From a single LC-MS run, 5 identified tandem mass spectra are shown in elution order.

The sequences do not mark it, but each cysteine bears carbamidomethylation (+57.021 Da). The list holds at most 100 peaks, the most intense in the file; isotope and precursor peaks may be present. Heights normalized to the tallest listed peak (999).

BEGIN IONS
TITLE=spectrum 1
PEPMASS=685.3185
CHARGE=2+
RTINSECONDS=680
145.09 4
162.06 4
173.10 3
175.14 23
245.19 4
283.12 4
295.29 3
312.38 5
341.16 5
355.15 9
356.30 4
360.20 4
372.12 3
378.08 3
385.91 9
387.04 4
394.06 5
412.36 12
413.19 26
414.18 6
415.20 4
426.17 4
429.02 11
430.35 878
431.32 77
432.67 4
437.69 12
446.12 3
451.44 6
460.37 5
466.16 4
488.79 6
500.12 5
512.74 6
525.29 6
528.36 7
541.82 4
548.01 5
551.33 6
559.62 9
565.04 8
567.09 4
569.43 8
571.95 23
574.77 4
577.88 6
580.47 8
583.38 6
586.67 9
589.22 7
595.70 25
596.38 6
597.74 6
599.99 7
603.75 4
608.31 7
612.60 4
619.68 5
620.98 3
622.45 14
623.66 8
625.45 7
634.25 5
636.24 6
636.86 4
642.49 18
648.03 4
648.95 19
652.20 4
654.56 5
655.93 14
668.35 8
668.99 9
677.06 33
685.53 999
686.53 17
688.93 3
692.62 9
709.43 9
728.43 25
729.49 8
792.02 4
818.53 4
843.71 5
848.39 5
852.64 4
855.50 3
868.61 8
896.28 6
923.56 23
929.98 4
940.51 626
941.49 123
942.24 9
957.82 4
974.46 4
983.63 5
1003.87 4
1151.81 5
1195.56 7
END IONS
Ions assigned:
mz,ion
175.14,y1
430.35,y4
431.32,y4+i
571.95,y10²⁺
642.49,y6
728.43,b6
729.49,b6+i
923.56,b8-NH3
940.51,b8
941.49,b8+i
Best hit: RAPNCEPDPGTR, 90%
Elemental formula: C54H88N20O20S
Theoretical neutral mass: 1368.6204 Da
Error: +1.5 ppm
Precursor neutral mass: 1368.622 Da

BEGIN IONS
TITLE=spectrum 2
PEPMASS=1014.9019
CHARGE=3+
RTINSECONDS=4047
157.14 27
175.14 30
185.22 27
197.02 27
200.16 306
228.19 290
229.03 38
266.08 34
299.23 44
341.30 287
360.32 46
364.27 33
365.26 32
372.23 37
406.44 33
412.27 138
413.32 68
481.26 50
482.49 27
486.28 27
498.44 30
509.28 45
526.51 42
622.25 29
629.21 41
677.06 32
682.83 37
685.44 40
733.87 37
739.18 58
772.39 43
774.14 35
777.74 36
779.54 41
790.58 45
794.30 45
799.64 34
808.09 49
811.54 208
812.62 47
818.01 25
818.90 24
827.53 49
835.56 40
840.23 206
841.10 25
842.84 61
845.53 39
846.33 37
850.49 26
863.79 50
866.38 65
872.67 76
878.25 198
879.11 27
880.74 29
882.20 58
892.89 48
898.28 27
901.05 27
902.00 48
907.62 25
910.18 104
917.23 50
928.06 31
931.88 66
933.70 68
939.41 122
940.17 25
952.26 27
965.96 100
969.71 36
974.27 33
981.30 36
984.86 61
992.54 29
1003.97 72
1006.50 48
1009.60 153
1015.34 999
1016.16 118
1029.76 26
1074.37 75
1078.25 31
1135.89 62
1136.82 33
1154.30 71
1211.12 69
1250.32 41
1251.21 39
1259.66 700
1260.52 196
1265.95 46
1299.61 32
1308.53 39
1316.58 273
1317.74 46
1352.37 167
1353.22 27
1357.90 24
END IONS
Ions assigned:
mz,ion
175.14,y1
200.16,a2
228.19,b2
341.30,b3
412.27,b4
509.28,b5-NH3
774.14,y14²⁺
840.23,y23³⁺
842.84,b24³⁺
878.25,y24³⁺
907.62,y8-H2O
939.41,y26³⁺
1135.89,y10
1136.82,y10+i
1211.12,y22²⁺
1259.66,y23²⁺
1316.58,y24²⁺
Best hit: NIIANPNCSTAQLVVALKPLHEAATIKR, 90%
Elemental formula: C133H228N40O39S
Theoretical neutral mass: 3041.6808 Da
Error: +1.0 ppm
Precursor neutral mass: 3041.684 Da

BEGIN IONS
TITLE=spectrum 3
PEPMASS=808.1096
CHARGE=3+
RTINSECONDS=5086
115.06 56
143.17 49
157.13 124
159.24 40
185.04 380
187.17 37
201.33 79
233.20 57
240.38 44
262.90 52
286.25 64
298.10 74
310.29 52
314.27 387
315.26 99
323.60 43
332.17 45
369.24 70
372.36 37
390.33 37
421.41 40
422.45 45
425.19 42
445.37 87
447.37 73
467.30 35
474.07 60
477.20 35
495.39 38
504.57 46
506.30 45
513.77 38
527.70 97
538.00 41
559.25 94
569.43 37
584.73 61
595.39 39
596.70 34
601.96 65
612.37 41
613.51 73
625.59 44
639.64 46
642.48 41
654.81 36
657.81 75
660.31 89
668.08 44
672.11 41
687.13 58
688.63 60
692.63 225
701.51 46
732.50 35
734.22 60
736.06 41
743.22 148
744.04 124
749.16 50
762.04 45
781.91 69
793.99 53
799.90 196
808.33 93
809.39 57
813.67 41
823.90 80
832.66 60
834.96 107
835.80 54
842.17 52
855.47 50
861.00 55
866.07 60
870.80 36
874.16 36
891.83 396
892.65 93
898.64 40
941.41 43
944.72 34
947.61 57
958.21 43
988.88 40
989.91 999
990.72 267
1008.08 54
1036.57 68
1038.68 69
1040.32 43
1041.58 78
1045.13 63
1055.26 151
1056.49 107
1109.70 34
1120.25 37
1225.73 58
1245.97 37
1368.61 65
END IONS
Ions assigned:
mz,ion
157.13,a2 or y1-H2O
185.04,b2
286.25,a3
314.27,b3
445.37,b4
660.31,y19³⁺
692.63,y13²⁺
743.22,y14²⁺
799.90,y15²⁺
834.96,y16²⁺
891.83,y17²⁺
989.91,y19²⁺
1055.26,y20²⁺
1225.73,y11
Best hit: LAEMPVIALTGTVAPDAIEQARR, 99%
Elemental formula: C105H180N30O33S
Theoretical neutral mass: 2421.3050 Da
Error: +0.8 ppm
Precursor neutral mass: 2421.307 Da

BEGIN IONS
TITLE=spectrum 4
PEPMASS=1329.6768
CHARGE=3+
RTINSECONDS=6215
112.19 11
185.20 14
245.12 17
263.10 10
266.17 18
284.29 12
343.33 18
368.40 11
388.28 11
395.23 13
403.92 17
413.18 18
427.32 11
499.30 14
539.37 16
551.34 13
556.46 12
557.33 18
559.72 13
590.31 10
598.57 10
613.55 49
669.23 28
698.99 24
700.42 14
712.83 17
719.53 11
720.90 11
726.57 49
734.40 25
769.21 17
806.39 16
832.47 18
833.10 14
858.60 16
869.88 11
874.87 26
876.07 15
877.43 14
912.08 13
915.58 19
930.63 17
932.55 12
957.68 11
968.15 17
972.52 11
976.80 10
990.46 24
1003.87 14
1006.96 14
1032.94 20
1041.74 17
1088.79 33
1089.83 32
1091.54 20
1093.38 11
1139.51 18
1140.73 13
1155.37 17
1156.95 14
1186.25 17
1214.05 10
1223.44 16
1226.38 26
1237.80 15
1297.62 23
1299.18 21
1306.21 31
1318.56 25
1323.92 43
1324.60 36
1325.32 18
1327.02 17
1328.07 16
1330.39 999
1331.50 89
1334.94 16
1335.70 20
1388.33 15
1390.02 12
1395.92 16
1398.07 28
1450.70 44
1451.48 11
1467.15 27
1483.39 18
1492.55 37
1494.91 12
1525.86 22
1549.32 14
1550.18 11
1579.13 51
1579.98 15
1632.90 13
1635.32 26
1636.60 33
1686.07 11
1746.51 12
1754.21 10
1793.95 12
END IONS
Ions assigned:
mz,ion
185.20,b2-H2O
499.30,y4
556.46,y5
613.55,y12²⁺
719.53,b7
726.57,y7
832.47,b8
912.08,y19²⁺
1032.94,y21²⁺
1088.79,y11
1091.54,b11
1323.92,precursor-H2O³⁺
1324.60,y13
1395.92,y14
1450.70,b28²⁺
1467.15,y15
1635.32,y32²⁺
Best hit: TTETGKTIGSDQDFVTELLQAEGVAAVHGSAFGLGPNLR, 90%
Elemental formula: C173H276N48O60
Theoretical neutral mass: 3986.0021 Da
Error: +1.6 ppm
Precursor neutral mass: 3986.009 Da

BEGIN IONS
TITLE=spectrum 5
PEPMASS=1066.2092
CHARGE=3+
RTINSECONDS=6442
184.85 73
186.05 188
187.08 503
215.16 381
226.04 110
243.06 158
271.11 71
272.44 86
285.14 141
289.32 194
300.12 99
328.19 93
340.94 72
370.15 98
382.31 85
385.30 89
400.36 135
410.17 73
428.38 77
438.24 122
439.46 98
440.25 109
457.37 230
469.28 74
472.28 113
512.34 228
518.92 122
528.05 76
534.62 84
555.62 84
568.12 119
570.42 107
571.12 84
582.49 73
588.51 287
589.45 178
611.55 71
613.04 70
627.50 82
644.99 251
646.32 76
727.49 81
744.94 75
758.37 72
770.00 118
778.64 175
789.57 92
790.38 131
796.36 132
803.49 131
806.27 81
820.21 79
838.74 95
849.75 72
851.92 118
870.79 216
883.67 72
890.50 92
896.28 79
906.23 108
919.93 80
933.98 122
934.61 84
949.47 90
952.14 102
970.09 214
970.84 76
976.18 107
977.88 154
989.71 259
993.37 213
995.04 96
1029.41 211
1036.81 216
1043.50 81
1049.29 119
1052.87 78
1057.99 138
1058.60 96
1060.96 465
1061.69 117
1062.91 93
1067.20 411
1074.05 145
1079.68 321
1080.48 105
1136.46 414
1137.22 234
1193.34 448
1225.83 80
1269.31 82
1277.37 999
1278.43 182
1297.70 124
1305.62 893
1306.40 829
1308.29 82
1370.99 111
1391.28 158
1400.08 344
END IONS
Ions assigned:
mz,ion
187.08,a2
215.16,b2
340.94,y5²⁺
382.31,b4-H2O
400.36,b4
440.25,b5-NH3
457.37,b5
555.62,y9²⁺
570.42,b6-H2O
588.51,b6
796.36,b9-NH3
849.75,y15²⁺
870.79,y25³⁺
896.28,b19²⁺
906.23,y16²⁺
949.47,y17²⁺
976.18,y28³⁺
993.37,y18²⁺
1136.46,y21²⁺
1305.62,y25²⁺
1370.99,y26²⁺
Best hit: DVGQGMGPALNTASSLGAYILADRGTWLSFK, 99%
Elemental formula: C142H222N38O44S
Theoretical neutral mass: 3195.6023 Da
Error: +1.1 ppm
Protein: Molybdate or tungstate transport (modB, A0A2N9AQE1)
Species: Methylorubrum extorquens
Precursor neutral mass: 3195.606 Da

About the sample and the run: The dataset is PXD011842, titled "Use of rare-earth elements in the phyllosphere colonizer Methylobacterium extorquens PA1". Sample source (organism): Methylorubrum extorquens PA1. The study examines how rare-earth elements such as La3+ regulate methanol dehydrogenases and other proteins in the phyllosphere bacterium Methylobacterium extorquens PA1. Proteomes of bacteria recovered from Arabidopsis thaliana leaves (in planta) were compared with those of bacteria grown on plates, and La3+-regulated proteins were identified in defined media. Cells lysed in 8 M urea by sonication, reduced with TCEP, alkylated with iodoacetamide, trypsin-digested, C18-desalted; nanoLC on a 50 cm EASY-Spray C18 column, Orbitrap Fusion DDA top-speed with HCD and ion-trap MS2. Sample conditions: strain: PA1; material: bacterial cells. Protease: trypsin. Recorded with HCD fragmentation (instrument: Orbitrap Fusion). Expect fragment mass errors of up to 0.5 m/z.